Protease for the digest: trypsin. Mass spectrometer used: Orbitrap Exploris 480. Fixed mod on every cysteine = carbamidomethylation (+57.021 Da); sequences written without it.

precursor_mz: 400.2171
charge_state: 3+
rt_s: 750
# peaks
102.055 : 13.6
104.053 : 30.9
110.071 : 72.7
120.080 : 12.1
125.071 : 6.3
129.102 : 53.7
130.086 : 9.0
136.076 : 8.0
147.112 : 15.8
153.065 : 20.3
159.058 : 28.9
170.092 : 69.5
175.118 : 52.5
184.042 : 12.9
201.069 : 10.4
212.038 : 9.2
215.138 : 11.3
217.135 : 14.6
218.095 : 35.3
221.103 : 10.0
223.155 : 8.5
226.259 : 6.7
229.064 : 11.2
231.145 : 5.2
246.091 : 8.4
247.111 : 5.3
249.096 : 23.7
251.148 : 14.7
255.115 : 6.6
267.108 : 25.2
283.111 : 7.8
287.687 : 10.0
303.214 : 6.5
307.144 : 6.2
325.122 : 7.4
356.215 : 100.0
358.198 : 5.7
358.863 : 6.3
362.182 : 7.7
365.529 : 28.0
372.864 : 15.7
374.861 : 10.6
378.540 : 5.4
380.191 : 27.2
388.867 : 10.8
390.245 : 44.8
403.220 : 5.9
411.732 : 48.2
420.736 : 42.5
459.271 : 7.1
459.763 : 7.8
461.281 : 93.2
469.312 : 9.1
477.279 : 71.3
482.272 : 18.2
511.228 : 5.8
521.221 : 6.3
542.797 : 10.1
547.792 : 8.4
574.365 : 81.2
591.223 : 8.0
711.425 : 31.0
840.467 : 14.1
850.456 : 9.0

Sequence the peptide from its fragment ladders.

With a charge of 3+, the precursor at m/z 400.2171 amounts to 1197.629 Da as a neutral molecule.

y ladder (C-terminus first), start = water + proton (19.018):
y1 175.118: +156.100 = R
y2 303.214: +128.096 = K
y3 390.245: +87.031 = S
y4 461.281: +71.036 = A
y5 574.365: +113.084 = L/I
y6 711.425: +137.060 = H
y7 840.467: +129.042 = E
Subtract the last y ion from the whole peptide (MH+): 358.17 = a gap (residues unknown)

Result: [358.17]EHLASKR, incomplete where a mass is shown. L is written for L/I.

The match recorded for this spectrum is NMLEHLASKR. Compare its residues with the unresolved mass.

358.17 = NML (calculated 358.167)
The whole peptide comes to 1197.629 Da, against 1197.629 measured.

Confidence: 0.99
Assignments: imm(E) = 102.055, imm(M) = 104.053, imm(H) = 110.071, y1 = 175.118, a2 = 218.095, int. HL-CO = 223.155, b2-NH3 = 229.064, y4 2+ = 231.145, b2 = 246.091, int. EH-H2O = 249.096, int. HL = 251.148, int. EH = 267.108, y5 2+ = 287.687, y2 = 303.214, y6 2+ = 356.215, int. LEH-H2O = 362.182, int. LEH = 380.191, y3 = 390.245, y7-H2O 2+ = 411.732, y7 2+ = 420.736, y4 = 461.281, y8 2+ = 477.279, y9 2+ = 542.797, y5 = 574.365, y6 = 711.425, y7 = 840.467